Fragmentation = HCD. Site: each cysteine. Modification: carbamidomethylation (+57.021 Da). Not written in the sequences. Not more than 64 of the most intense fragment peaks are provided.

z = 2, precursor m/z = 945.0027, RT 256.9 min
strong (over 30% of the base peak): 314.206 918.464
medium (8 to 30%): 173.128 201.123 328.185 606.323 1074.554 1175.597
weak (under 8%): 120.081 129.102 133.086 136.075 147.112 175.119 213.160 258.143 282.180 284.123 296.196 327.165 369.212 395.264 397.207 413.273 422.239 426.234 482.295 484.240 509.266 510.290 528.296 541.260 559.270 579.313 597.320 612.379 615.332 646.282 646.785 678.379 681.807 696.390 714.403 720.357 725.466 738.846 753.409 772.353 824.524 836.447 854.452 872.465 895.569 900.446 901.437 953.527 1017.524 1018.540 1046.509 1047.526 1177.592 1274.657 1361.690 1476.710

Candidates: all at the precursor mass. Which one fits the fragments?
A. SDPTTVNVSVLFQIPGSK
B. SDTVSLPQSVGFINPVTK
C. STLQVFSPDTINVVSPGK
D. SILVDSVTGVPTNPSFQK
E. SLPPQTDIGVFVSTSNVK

Option D, SILVDSVTGVPTNPSFQK. The b and y ions that match come to 2 for A, 1 for B, 1 for C, 19 for D and 2 for E.

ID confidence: very strong
Matched peaks: 918.464: y8, 314.206: b3, 606.323: y5, 201.123: b2, 1175.597: y11, 1074.554: y10, 173.128: a2, 328.185: internal LVD, 597.320: b6-H2O, 129.102: y1-H2O, 901.437: y8-NH3, 413.273: b4, 1476.710: y14, 296.196: b3-H2O, 615.332: b6, 900.446: y8-H2O, 147.112: y1, 720.357: y6, 120.081: immonium F, 395.264: b4-H2O, 854.452: b9-H2O, 1017.524: y9, 696.390: b7-H2O, 258.143: y2-NH3, 1361.690: y13, 213.160: internal LV, 836.447: y16-NH3²⁺, 953.527: b10-H2O, 1274.657: y12, 528.296: b5, 872.465: b9, 714.403: b7, 510.290: b5-H2O, 422.239: y3, 509.266: y4